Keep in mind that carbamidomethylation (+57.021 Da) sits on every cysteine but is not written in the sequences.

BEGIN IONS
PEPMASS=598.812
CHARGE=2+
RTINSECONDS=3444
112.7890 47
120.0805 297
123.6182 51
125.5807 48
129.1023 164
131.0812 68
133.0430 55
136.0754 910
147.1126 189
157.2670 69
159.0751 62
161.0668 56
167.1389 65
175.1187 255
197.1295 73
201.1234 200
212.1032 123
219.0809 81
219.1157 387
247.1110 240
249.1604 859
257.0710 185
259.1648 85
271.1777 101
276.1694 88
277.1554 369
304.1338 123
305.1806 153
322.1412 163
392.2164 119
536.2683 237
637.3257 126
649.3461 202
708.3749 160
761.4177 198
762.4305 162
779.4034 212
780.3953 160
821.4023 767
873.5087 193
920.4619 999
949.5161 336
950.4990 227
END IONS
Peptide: IYVGDLGSSASK
Probability correct: 99%
Modified residues: none | Chemical formula: C52H85N13O19 | Share of listed intensity explained: 53% | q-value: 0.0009 | Neutral mass: 1195.609 Da | Order taken from the database: I1-Y2, G4-D5, G7-S8, A10-S11
Interpreted peaks:
m/z 147.1126: y1
m/z 305.1806: y3
m/z 392.2164: y4
m/z 536.2683: y6
m/z 649.3461: y7
m/z 821.4023: y9
m/z 920.4619: y10
m/z 277.1554: b2
m/z 129.1023: y1-H2O
m/z 249.1604: a2
m/z 131.0812: int SA-CO
m/z 159.0751: int SA
m/z 136.0754: immonium Y

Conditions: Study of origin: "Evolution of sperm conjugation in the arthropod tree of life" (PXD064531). Experimental condition: organism: Lepyronia quadrangularis; material: spermatostyles (pooled from several males); extract: SDS-PAGE gel slice, in-gel tryptic digest; fraction: gel slice 4. Digestion protease: trypsin. What were the spectra measured on? Orbitrap Fusion Lumos.